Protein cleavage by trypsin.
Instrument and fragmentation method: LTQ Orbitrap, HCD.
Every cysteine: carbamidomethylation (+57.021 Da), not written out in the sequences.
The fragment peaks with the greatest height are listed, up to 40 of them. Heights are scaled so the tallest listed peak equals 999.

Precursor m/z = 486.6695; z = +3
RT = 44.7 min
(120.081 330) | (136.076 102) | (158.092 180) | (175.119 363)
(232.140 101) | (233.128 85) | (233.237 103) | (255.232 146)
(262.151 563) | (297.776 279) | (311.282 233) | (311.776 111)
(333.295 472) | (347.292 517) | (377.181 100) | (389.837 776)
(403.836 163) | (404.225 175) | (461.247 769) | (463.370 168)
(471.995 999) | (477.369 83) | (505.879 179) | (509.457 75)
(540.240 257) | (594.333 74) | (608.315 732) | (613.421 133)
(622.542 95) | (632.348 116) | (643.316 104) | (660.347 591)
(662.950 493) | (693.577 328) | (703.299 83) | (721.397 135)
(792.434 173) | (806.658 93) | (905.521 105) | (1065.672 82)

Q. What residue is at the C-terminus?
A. Residue: arginine (R).

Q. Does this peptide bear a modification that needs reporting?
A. Yes: a deuterated dimethyl label on the N-terminus, a deuterated dimethyl label on K3 and a deuterated dimethyl label on K4.

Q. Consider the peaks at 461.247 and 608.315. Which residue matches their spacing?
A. The spacing of 147.068 matches phenylalanine (F), whose residue mass is 147.068.

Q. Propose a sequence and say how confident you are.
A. [+32.0564]-TVK[+32.0564]K[+32.0564]IAIFGATGR (prob. 90%)

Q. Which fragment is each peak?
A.
175.119	y1
232.140	y2
404.225	y4
461.247	y5
608.315	y6
721.397	y7
792.434	y8
905.521	y9
1065.672	y10
613.421	y11²⁺
662.950	y12²⁺
158.092	y1-NH3
377.181	internal FGAT
120.081	immonium F

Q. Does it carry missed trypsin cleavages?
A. Zero.

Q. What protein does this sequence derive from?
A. Flavin reductase (NADPH) (Blvrb, Q923D2), residues 2 to 14.